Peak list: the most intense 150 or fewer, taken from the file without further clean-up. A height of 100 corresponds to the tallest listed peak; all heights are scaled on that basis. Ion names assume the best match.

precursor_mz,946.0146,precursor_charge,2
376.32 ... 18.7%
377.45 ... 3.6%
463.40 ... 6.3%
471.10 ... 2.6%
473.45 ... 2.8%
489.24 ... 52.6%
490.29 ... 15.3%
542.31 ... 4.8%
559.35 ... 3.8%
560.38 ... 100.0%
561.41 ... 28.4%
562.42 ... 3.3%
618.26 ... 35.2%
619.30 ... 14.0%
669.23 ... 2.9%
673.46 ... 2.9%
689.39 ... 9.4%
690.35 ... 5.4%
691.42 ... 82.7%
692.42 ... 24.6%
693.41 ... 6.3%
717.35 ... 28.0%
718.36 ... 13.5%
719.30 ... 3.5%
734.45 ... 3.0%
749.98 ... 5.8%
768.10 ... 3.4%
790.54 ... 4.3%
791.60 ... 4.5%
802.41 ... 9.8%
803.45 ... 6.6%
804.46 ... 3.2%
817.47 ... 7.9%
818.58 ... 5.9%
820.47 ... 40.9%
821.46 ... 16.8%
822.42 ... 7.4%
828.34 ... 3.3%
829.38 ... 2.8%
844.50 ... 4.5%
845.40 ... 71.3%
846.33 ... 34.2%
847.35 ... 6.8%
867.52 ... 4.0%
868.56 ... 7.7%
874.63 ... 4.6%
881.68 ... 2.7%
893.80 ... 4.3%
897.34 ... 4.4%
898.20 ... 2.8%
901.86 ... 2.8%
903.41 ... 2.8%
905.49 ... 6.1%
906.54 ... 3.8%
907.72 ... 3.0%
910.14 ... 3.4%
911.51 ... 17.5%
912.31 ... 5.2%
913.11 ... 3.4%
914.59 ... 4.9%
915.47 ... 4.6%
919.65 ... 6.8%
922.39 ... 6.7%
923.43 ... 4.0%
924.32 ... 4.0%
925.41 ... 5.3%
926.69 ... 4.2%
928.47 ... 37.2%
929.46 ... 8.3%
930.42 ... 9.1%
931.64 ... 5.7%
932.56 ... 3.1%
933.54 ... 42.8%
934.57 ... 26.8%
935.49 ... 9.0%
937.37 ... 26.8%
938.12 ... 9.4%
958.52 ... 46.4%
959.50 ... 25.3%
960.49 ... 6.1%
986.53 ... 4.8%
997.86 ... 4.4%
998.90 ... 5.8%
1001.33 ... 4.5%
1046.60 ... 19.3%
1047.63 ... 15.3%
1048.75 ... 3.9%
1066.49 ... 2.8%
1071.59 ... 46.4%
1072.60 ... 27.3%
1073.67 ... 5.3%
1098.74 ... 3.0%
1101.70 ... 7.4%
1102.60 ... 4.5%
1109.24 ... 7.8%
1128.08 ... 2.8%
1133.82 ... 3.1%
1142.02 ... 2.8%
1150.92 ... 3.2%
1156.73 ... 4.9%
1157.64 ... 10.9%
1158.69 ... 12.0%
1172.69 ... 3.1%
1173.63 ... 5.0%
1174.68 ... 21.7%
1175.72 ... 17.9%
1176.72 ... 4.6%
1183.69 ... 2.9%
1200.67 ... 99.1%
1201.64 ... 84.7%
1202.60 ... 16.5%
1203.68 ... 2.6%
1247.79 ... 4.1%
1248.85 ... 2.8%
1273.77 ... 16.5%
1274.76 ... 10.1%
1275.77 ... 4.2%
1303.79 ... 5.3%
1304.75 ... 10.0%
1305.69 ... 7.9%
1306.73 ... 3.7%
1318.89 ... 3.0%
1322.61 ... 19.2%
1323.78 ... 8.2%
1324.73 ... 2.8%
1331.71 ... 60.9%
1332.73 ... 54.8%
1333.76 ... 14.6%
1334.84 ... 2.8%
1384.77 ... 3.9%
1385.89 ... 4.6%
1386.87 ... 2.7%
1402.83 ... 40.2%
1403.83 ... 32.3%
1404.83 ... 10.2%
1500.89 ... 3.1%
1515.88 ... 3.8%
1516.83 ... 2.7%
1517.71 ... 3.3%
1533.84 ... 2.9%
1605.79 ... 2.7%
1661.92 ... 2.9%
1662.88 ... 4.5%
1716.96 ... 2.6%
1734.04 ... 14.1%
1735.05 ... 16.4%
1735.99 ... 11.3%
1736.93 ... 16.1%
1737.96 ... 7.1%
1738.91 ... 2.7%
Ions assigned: 376.32 -> y1; 463.40 -> y2; 560.38 -> y3; 691.42 -> y4; 820.47 -> y5; 933.54 -> y6; 1046.60 -> y7; 1174.68 -> y8; 1273.77 -> y9; 1402.83 -> y10; 489.24 -> b3; 618.26 -> b4; 717.35 -> b5; 845.40 -> b6; 958.52 -> b7; 1071.59 -> b8; 1200.67 -> b9; 1331.71 -> b10; 1515.88 -> b12; 673.46 -> y4-H2O; 802.41 -> y5-H2O; 1156.73 -> y8-H2O; 1157.64 -> y8-NH3; 1384.77 -> y10-H2O; 828.34 -> b6-NH3; 1183.69 -> b9-NH3; 689.39 -> a5; 817.47 -> a6; 1172.69 -> a9; 377.45 -> y1 iso1; 490.29 -> b3 iso1; 561.41 -> y3 iso1; 619.30 -> b4 iso1; 692.42 -> y4 iso1; 718.36 -> b5 iso1; 821.46 -> y5 iso1; 846.33 -> b6 iso1; 934.57 -> y6 iso1; 959.50 -> b7 iso1; 1047.63 -> y7 iso1; 1072.60 -> b8 iso1; 1175.72 -> y8 iso1; 1201.64 -> b9 iso1; 1274.76 -> y9 iso1; 1332.73 -> b10 iso1; 1403.83 -> y10 iso1; 1516.83 -> b12 iso1
Proposed sequence: (+229.16)-GSDEVQILEMPSK(+229.16) (confidence 99%)
Modifications: a TMT 6/10/11-plex tag on the N-terminus and a TMT 6/10/11-plex tag on K13
Molecular formula: C76[13C]8H141N17[15N]2O27S
Calculated monoisotopic mass: 1890.0174 Da
Share of listed intensity explained: 68%
Cleavages seen: 10 of 12
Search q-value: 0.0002
Neutral mass: 1890.015 Da

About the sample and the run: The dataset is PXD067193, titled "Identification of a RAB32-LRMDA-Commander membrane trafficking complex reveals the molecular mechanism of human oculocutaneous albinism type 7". Material from Homo sapiens was analysed. Experimental condition: material: GFP-trap pulldown from cultured cells; treatment: GFP-trap pull-down; method: TMT 10plex, high-pH fractionated, SPS-MS3, Proteome Discoverer result file. The digest was prepared with trypsin. Fragmentation by CID. Low-resolution MS/MS; allow 0.5 m/z on fragment masses.